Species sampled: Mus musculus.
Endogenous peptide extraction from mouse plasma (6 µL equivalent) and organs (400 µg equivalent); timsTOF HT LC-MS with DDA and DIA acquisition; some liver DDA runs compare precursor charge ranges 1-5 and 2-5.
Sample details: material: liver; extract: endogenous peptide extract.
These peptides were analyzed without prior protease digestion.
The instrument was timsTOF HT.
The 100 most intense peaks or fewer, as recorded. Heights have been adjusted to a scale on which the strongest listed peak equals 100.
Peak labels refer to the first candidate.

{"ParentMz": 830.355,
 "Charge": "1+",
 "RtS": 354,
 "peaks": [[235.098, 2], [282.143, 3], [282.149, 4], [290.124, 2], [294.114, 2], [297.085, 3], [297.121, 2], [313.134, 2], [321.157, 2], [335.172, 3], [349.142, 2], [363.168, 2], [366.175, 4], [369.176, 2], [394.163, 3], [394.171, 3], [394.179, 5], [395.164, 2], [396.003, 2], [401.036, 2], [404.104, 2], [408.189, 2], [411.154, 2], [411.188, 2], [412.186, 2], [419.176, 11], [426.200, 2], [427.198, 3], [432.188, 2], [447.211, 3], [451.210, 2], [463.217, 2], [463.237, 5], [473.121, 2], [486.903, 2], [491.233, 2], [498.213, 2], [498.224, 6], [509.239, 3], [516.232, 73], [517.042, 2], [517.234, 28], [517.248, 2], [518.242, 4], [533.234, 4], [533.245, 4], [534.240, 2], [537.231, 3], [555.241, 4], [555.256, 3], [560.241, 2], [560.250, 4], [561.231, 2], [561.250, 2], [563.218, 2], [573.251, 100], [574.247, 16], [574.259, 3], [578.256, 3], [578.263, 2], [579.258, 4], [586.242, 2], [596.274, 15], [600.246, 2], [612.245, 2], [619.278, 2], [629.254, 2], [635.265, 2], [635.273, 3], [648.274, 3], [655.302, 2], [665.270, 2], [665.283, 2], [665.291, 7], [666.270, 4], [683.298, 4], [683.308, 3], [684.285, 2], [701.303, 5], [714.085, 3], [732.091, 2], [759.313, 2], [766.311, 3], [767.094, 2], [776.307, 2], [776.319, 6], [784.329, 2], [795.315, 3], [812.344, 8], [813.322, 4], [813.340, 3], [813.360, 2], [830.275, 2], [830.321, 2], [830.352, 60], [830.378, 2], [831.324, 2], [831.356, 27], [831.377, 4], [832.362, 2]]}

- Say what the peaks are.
  419.18 is y4, 516.23 is y5, 573.25 is y6, 701.30 is y7, 412.19 is b4, 509.24 is b5, 596.27 is b6, 683.30 is b7, 498.22 is y5-H2O, 555.24 is y6-H2O, 684.29 is y7-NH3, 394.17 is b4-H2O, 491.23 is b5-H2O, 578.26 is b6-H2O, 665.29 is b7-H2O, 666.27 is b7-NH3, 655.30 is a7, 812.34 is precursor-H2O, 813.32 is precursor-NH3, 830.35 is precursor, 282.14 is internal PPS, 369.18 is internal PPSS, 517.23 is y5 M+1, 518.24 is y5 M+2, 574.26 is y6 M+1, 831.36 is precursor M+1, 832.36 is precursor M+2

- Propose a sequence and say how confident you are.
  EQGPPSSE (confidence 99%)